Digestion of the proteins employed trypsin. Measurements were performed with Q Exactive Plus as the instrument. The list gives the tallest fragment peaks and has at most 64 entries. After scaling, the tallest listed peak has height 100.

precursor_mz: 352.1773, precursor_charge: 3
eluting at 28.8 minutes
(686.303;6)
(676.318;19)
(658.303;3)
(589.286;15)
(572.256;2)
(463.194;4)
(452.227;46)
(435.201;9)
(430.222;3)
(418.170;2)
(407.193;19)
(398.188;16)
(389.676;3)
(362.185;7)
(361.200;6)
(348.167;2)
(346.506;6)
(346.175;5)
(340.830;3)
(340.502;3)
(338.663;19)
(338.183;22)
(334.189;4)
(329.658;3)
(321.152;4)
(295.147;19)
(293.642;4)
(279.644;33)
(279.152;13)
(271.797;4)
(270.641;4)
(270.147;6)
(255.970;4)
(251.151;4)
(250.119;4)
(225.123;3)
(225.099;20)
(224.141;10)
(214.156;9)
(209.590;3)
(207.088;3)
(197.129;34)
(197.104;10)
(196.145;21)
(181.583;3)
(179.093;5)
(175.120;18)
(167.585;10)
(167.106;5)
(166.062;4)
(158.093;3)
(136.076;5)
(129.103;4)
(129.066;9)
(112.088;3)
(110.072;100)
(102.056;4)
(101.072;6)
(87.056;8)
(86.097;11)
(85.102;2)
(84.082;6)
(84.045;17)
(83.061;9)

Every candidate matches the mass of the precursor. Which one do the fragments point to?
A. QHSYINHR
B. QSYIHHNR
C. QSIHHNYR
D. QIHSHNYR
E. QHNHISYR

Option D. Matches among the b and y ions: 1 for A, 1 for B, 5 for C, 8 for D and 2 for E.

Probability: 99%
Peak annotations:
m/z 110.07: imm(H)
m/z 452.23: y3
m/z 338.18: y2
m/z 225.10: int. HS
m/z 295.15: y4²⁺
m/z 407.19: y6²⁺
m/z 338.66: y5²⁺
m/z 676.32: y5
m/z 175.12: y1
m/z 84.05: imm(Q-NH3)
m/z 398.19: y6-H2O²⁺
m/z 589.29: y4
m/z 86.10: imm(L/I)
m/z 197.10: int. HS-CO
m/z 224.14: b2-H2O
m/z 435.20: y3-NH3
m/z 214.16: a2
m/z 87.06: imm(N)
m/z 362.19: b3-NH3
m/z 361.20: b3-H2O
m/z 101.07: a1
m/z 346.51: precursor-NH3³⁺
m/z 136.08: imm(Y)
m/z 346.18: precursor-H2O³⁺
m/z 293.64: b5-NH3²⁺
m/z 271.80: y6³⁺
m/z 251.15: int. IH
m/z 329.66: y5-H2O²⁺
m/z 658.30: y5-H2O
m/z 112.09: imm(R-NH3)
m/z 207.09: int. HS-H2O
m/z 225.12: b2-NH3
m/z 158.09: y1-NH3
m/z 572.26: y4-NH3